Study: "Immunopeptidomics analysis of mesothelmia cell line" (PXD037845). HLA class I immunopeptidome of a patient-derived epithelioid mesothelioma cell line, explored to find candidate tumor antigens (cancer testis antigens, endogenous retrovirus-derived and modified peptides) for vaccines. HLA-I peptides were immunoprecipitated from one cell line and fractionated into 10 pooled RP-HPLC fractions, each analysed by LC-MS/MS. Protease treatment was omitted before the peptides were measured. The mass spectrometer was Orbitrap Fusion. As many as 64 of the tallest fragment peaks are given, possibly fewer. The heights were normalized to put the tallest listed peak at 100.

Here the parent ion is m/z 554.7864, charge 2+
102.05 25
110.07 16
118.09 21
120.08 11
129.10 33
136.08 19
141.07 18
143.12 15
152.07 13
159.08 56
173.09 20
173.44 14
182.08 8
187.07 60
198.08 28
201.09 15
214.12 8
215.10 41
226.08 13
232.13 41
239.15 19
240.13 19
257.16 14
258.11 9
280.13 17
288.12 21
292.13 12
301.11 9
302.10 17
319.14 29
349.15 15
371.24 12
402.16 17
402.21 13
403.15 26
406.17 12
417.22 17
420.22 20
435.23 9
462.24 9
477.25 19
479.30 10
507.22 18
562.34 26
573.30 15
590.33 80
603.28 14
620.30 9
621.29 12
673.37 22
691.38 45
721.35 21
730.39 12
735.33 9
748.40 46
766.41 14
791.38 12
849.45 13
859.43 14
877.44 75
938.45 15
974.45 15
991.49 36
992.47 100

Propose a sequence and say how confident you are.
* KQYGITGENV, 99%

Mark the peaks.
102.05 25 immonium E
110.07 16 none
118.09 21 y1
120.08 11 none
129.10 33 none
136.08 19 immonium Y
141.07 18 internal-TG-18
143.12 15 none
152.07 13 none
159.08 56 internal-TG
173.09 20 none
173.44 14 none
182.08 8 none
187.07 60 internal-GE
198.08 28 none
201.09 15 none
214.12 8 y2-18
215.10 41 y2-17
226.08 13 none
232.13 41 y2
239.15 19 b2-18
240.13 19 b2-17
257.16 14 b2
258.11 9 none
280.13 17 none
288.12 21 internal-TGE
292.13 12 internal-QY
301.11 9 internal-GEN
302.10 17 none
319.14 29 none
349.15 15 internal-QYG
371.24 12 none
402.16 17 internal-TGEN
402.21 13 b3-18
403.15 26 none
406.17 12 none
417.22 17 none
420.22 20 b3
435.23 9 internal-YGIT
462.24 9 internal-QYGI
477.25 19 b4
479.30 10 none
507.22 18 none
562.34 26 a5
573.30 15 b5-17
590.33 80 b5
603.28 14 none
620.30 9 none
621.29 12 none
673.37 22 b6-18
691.38 45 b6
721.35 21 none
730.39 12 b7-18
735.33 9 none
748.40 46 b7
766.41 14 none
791.38 12 none
849.45 13 a8
859.43 14 b8-18
877.44 75 b8
938.45 15 none
974.45 15 b9-17
991.49 36 b9
992.47 100 none

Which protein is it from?
CDK5 regulatory subunit-associated protein 3 (CDK5RAP3, Q96JB5), residues 166 to 175.

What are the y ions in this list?
y1 and y2.

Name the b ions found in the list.
b2, b3, b4, b5, b6, b7, b8 and b9.

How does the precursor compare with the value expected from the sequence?
With a calculated m/z of 554.7853, the error comes to +2.0 ppm.